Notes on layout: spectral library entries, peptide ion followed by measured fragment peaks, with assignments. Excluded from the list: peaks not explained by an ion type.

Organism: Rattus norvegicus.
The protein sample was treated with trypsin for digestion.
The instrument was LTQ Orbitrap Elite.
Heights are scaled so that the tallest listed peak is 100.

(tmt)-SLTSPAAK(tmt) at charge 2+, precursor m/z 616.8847
230.170,100 <whole tag>
289.207,9 <a1>
317.202,19 <b1>
376.275,29 <y1>
402.292,7 <a2>
430.286,15 <b2>
447.312,15 <y2>
503.341,4 <a3>
531.333,19 <b3>
600.355,4 <b4-18>
607.881,7 <prec-18^2>
702.434,15 <y5>
758.463,3 <a6>
786.460,6 <b6>
803.481,17 <y6>
857.500,5 <b7>
916.564,6 <y7>
Confidence: secure, 98%